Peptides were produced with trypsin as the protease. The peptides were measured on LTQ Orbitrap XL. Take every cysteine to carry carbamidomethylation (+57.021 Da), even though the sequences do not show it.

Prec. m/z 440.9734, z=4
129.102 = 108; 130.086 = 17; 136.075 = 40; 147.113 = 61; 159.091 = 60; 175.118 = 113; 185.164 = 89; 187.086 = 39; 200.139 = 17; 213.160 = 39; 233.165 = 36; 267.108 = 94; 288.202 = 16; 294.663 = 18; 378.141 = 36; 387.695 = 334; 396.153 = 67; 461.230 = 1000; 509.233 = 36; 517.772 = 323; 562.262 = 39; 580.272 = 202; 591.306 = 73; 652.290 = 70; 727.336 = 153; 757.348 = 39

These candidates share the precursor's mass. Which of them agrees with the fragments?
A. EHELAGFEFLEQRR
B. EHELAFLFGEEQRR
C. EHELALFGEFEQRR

Candidate B: EHELAFLFGEEQRR. Matched b and y ions per candidate: 7 for A, 11 for B and 8 for C.

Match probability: 99%
Annotation: 175.118 = y1+, 267.108 = b2+, 294.663 = y4++, 378.141 = b3-H2O+, 387.695 = y6++, 396.153 = b3+, 461.230 = y7++, 509.233 = b4+, 517.772 = y8++, 562.262 = b5-H2O+, 580.272 = b5+, 591.306 = y9++, 727.336 = b6+